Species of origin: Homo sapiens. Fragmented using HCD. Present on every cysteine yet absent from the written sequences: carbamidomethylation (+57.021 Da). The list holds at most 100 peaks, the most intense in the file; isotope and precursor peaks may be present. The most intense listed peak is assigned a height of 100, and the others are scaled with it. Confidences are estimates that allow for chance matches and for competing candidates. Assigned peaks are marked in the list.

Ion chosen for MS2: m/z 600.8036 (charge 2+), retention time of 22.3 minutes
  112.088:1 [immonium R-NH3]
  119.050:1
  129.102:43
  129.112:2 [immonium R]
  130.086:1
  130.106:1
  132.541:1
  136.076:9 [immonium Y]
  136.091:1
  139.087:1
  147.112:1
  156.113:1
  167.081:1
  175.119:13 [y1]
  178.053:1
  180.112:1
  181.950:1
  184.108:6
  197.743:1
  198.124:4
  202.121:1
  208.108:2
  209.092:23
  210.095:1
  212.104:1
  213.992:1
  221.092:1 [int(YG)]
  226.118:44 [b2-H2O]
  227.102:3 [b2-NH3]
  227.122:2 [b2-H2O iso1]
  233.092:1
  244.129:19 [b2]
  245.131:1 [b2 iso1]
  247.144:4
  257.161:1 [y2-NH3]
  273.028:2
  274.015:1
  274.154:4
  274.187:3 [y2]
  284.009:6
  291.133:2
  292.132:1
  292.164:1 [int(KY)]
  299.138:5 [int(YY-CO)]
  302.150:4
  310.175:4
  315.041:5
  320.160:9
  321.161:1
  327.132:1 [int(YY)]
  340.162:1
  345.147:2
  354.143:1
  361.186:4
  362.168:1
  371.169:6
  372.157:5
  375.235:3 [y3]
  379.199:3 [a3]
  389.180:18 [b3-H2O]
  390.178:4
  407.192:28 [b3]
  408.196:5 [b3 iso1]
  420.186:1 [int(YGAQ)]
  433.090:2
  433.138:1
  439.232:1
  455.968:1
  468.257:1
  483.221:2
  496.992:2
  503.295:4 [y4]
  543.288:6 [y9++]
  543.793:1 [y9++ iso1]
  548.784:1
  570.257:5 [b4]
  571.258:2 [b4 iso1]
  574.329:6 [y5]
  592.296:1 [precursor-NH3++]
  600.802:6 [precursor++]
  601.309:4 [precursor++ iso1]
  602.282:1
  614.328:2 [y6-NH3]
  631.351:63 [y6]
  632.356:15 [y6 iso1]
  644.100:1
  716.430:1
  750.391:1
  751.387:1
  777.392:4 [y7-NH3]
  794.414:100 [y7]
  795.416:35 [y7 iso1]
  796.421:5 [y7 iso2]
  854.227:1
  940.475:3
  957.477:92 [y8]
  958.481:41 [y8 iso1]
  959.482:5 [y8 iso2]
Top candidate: DKYYGAQTVR
Confidence in the match: very strong, 99%
Molecular formula: C53H81N15O17 | Error: -0.7 ppm | Explained intensity: 76% | Bonds covered: 9 of 9 | Protein match: Fumarate hydratase, mitochondrial (FH, P07954) | Location: 65-74 | Species: Homo sapiens | Neutral mass: 1199.593 Da | Order taken from the database: none